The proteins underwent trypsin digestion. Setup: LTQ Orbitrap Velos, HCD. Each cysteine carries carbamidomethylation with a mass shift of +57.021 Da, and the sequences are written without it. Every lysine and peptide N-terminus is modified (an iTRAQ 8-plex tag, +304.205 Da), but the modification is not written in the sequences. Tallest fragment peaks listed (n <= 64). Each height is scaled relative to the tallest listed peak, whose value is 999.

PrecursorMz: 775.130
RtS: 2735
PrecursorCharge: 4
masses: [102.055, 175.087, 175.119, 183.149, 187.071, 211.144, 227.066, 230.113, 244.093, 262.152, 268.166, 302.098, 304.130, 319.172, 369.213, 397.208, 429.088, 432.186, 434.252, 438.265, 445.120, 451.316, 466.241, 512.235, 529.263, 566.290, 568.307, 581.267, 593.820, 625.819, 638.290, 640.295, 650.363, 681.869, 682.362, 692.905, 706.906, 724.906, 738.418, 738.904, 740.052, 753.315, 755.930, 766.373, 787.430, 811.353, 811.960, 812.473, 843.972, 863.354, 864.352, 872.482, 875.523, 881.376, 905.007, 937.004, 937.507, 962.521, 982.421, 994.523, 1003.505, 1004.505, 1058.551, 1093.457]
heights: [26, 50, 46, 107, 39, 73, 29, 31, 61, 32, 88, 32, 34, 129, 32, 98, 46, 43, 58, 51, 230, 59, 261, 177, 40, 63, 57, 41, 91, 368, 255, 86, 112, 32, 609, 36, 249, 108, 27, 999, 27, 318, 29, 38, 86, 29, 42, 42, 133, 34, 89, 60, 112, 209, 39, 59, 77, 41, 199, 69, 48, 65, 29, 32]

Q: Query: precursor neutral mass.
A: 3096.491 Da, obtained as 4 × (m/z − 1.00728).

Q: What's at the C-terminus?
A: Arginine, symbol R.

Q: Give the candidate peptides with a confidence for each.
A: EVIM[+15.9949]RADDLLPLGEDQTQDGDFGSR 0.99

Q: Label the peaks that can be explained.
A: y1 at 175.119; y2 at 262.152; y3 at 319.172; y4 at 466.241; y5 at 581.267; y6 at 638.290; y7 at 753.315; y8 at 881.376; y9 at 982.421; y15²⁺ at 811.353; b1 at 434.252; b7²⁺ at 568.307; b8²⁺ at 625.819; b9²⁺ at 682.362; b10²⁺ at 738.904; b11²⁺ at 787.430; b12²⁺ at 843.972; b13²⁺ at 872.482; b14²⁺ at 937.004; b15²⁺ at 994.523; b16²⁺ at 1058.551; y8-NH3 at 864.352; y8-H2O²⁺ at 432.186; y10-NH3 at 1093.457; internal LP-CO at 183.149; internal AD at 187.071; internal LP at 211.144; internal QT at 230.113; internal DQ at 244.093; internal PLG at 268.166; internal ADD at 302.098; internal PLGE at 397.208; internal PLGED at 512.235; internal PLGEDQ at 640.295; immonium E at 102.055; b14²⁺+i at 937.507

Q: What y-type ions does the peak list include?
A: y1, y2, y3, y4, y5, y6, y7, y8, y9 and y15.

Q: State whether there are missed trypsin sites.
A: 1, on the C-terminal side of R5.

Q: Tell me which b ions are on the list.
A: b1, b7, b8, b9, b10, b11, b12, b13, b14, b15 and b16.